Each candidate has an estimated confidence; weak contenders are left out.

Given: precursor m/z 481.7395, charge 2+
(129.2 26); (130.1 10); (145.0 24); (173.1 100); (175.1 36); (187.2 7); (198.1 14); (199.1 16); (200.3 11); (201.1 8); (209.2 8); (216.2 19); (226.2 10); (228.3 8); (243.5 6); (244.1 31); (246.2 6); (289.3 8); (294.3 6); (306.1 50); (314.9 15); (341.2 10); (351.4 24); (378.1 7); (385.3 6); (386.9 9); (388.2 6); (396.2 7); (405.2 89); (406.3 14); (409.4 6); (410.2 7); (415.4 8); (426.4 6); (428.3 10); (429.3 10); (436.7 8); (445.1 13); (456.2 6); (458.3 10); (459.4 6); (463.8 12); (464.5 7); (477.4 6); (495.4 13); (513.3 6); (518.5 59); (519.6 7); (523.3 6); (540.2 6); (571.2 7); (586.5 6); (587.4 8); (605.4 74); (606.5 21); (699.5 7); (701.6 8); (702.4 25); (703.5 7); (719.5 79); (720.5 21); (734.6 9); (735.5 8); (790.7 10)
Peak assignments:
  175.1 y1 +R
  306.1 y2 +M
  405.2 y3 +V
  518.5 y4 +L
  605.4 y5 +S
  719.5 y6 +N
  790.7 y7 +A
  173.1 b2 +DG
  244.1 b3 +A
  445.1 b5 +NS
  289.3 y2-NH3
  388.2 y3-NH3
  587.4 y5-H2O
  702.4 y6-NH3
  226.2 b3-H2O
  341.2 b4-NH3
  540.2 b6-H2O
  145.0 a2
  216.2 a3
  406.3 y3 M+1
  519.6 y4 M+1
  606.5 y5 M+1
  703.5 y6-NH3 M+1
  720.5 y6 M+1
Putative peptide: DGANSLVMR - 0.99
Modifications: none
Molecular formula: C38H67N13O14S
Calculated mass: 961.4651 Da
Precursor error: -0.7 ppm
Share of listed intensity explained: 67%
Bonds covered: 7 of 8
Neutral mass: 961.464 Da

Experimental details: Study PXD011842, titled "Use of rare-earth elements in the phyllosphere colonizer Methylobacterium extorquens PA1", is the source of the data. Sampled organism(s): Methylorubrum extorquens PA1. For digestion, trypsin was used. Instrument = Orbitrap Fusion; fragmentation = HCD. MS2 resolution: low (0.5 m/z tolerance).